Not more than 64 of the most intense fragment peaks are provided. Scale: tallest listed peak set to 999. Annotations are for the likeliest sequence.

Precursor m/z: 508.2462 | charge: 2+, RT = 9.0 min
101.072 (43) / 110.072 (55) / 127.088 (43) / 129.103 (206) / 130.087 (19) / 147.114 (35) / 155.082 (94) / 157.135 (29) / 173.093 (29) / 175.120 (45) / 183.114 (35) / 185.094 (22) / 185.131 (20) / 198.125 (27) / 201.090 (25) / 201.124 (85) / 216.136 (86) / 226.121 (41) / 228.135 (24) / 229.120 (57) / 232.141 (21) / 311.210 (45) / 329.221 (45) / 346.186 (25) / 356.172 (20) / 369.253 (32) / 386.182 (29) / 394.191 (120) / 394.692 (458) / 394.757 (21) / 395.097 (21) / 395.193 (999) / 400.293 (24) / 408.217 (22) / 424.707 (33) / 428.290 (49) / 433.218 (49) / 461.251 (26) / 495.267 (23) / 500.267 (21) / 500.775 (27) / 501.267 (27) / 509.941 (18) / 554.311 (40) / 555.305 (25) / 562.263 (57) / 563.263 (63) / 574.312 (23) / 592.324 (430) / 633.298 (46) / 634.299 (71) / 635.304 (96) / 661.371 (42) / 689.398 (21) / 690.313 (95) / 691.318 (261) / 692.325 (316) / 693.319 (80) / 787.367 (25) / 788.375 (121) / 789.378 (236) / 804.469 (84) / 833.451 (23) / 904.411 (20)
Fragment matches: {"175.120": "y1+", "232.141": "y2+", "433.218": "y4+", "562.263": "y5+", "633.298": "y6+", "690.313": "y7+", "787.367": "y8+", "394.191": "y8++", "229.120": "b2+", "201.124": "a2+"}
Call: LDPGAENSGR
How sure: high, 90%
Elemental formula: C40H66N14O17; Calculated mass: 1014.4730 Da; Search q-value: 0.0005; Protein: (4Fe-4S)-binding protein (C3Y92_04245, A0A4V0YQJ2); Protein positions: 138-147; Neutral mass: 1014.478 Da

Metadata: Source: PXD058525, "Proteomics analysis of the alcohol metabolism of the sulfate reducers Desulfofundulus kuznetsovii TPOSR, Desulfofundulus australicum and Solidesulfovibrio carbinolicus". Experimental condition: material: cells; genotype: wild type; treatment: electron donor: methanol; dose: 20 mM; medium: sulfate basal medium with cobalt and vitamin B12; time: mid-exponential phase. Peptides were produced with trypsin as the protease. Instrument and fragmentation method: Orbitrap Exploris 480, HCD.